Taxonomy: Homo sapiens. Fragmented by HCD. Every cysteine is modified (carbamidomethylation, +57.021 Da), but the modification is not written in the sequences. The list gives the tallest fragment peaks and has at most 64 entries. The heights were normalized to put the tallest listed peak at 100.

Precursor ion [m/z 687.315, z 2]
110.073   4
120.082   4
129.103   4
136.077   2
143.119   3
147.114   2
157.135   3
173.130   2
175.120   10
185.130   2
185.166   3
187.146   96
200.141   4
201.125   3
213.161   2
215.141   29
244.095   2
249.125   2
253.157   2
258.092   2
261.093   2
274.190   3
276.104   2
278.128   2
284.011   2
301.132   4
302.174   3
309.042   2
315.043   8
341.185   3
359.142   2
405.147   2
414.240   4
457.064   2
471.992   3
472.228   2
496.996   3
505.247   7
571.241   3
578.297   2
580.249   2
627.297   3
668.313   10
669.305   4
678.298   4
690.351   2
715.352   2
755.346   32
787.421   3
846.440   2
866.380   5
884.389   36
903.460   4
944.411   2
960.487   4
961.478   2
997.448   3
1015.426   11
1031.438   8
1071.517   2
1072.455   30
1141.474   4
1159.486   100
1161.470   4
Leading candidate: TLSGMESYCVRA (90%)
Mods: only the fixed ones; Elemental formula: C56H92N16O20S2; Calculated mass: 1372.6115 Da; Matched intensity: 73%; Source protein: T-complex protein 1 subunit delta (CCT4, P50991); Organism: Homo sapiens; Neutral mass: 1372.615 Da; Residues the ladder does not order: T1-L2, C9-A12
Annotation:
y4	505.247
y5	668.313
y6	755.346
y7	884.389
y8	1015.426
y9	1072.455
y10	1159.486
y10 2+	580.249
b2	215.141
b3	302.174
y7-H2O	866.380
y10-H2O	1141.474
y10-H2O 2+	571.241
b4-H2O	341.185
b5-H2O	472.228
a2	187.146
parent-H2O 2+	678.298
Imm-Y	136.077